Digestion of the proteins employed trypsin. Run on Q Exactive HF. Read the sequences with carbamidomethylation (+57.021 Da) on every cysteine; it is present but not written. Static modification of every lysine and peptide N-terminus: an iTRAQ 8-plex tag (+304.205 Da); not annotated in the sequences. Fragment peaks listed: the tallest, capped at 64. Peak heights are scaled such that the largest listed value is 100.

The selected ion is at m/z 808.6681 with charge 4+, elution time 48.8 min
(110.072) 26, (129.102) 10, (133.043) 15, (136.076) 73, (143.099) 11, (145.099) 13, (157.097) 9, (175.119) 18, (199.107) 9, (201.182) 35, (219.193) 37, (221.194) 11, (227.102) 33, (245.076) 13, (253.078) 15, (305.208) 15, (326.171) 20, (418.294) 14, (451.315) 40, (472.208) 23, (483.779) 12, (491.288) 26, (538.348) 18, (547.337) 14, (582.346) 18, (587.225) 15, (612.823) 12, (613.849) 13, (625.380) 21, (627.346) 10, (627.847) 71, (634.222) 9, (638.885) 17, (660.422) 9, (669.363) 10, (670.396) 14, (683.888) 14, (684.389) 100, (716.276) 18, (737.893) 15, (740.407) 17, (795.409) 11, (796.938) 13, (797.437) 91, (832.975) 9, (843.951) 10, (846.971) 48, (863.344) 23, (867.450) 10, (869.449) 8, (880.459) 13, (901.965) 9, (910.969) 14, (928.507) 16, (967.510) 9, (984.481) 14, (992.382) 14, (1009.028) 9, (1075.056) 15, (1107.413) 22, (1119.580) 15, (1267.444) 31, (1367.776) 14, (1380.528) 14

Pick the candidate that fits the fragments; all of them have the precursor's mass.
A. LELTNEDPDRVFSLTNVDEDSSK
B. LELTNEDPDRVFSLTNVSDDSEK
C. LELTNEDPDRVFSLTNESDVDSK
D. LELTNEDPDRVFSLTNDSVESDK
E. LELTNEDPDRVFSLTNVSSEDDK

The answer is A.

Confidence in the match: 0.99
Annotation: b1 (418.294), y1 (451.315), y2 (538.348), b2 (547.337), y3 (625.380), b3 (660.422), y4 (740.407), b12++ (867.450), y5 (869.449), b13-H2O++ (901.965), b13++ (910.969), b14++ (967.510), y6 (984.481), b15-H2O++ (1009.028), b16++ (1075.056), b7 (1119.580)